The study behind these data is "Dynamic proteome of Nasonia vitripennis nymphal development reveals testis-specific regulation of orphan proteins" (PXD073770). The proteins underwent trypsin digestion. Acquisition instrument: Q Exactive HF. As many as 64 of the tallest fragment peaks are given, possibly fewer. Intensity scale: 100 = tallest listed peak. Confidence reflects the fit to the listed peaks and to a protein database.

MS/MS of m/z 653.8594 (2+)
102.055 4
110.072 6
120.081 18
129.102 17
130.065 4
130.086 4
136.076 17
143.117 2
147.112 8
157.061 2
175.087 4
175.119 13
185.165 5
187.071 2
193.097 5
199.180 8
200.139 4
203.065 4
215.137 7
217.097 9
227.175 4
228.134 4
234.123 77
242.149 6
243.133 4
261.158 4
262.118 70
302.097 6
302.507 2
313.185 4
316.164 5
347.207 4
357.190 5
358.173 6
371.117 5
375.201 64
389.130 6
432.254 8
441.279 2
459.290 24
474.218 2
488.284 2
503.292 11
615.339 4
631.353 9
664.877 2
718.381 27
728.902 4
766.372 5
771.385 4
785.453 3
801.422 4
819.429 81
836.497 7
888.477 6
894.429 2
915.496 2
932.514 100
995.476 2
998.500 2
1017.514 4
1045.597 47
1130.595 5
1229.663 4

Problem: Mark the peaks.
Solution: y1 (175.119), y4 (432.254), y5 (503.292), y6 (631.353), y7 (718.381), y8 (819.429), y9 (932.514), y10 (1045.597), b2 (262.118), b3 (375.201), b4 (488.284), y8-H2O (801.422), b3-H2O (357.190), b3-NH3 (358.173), a2 (234.123), a3 (347.207), internal II-CO (199.180), internal IT (215.137), internal II (227.175), internal FI (261.158), immonium F (120.081)

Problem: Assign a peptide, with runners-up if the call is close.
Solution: NFIITSQAGTVR [almost certain]

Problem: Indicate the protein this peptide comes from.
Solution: Major facilitator superfamily (MFS) profile domain-containing protein (100123270, A0A7M7IV17), residues 290 to 301.

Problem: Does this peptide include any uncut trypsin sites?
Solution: No site was missed.

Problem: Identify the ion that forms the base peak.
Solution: What appears at m/z 932.514 is y9, namely the last 9 residues (ITSQAGTVR), charge 1+.